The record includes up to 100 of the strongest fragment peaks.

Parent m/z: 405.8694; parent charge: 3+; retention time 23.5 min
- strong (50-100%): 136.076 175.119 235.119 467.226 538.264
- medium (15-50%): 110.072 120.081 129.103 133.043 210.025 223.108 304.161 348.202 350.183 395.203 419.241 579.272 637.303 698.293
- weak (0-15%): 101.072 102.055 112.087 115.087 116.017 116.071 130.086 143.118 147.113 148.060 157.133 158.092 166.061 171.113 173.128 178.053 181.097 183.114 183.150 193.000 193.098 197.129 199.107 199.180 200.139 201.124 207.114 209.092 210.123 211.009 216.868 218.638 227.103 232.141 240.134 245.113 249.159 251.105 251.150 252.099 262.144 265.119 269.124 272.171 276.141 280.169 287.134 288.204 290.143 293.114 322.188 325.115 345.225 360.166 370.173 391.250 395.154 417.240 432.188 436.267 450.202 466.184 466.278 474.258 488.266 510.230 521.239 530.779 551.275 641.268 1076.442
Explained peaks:
  175.119 y1
  304.161 y2
  467.226 y3
  538.264 y4
  235.119 b2
  348.202 b3
  419.241 b4
  210.123 b4 2+
  579.272 b5
  290.143 b5 2+
  158.092 y1-NH3
  287.134 y2-NH3
  450.202 y3-NH3
  551.275 a5
  143.118 int. VA-CO
  171.113 int. VA
  251.150 int. HL
  265.119 int. YE-CO
  293.114 int. YE
  322.188 int. HLA
  102.055 E immonium
  110.072 H immonium
  112.087 R-NH3 immonium
  133.043 C(cam) immonium
  136.076 Y immonium
Call: PHLAC(+57.02)VAYER
How sure: 99%
Molecular formula: C53H82N16O15S; Monoisotopic mass: 1214.5866 Da; Precursor error: -0.2 ppm; Explained intensity: 54%; Bonds covered: 8 of 9; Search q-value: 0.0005; Peptide ends: one end was not made by the enzyme

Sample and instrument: Taxonomy: Mus musculus. The peptides result from digestion with trypsin. Spectrometer: Q Exactive HF.